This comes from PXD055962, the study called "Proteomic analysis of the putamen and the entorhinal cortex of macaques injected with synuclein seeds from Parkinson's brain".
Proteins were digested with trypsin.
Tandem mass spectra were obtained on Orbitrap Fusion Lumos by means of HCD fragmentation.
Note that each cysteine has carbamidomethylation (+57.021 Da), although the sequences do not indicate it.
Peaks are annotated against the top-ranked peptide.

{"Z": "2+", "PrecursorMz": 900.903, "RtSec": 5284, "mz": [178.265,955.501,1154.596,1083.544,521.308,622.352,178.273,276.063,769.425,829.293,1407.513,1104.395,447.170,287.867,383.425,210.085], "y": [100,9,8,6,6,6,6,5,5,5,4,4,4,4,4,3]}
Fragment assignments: 521.31 (y4) | 622.35 (y5 +T) | 769.43 (y6 +F) | 955.50 (y7 +W) | 1083.54 (y8 +Q) | 1154.60 (y9 +A) | 276.06 (b2 +DC)
Proposed peptide: DCGNEAAQWFTNFLK (confidence 0.99)
Molecular formula: C80H113N21O25S
Source protein: Mitochondrial amidoxime reducing component 2 (MTARC2, A0A096MMN6)
Residues: 159-173
Observed mass: 1799.791 Da
Residues whose order the peaks leave open: D1-C2, G3-A6, N12-K15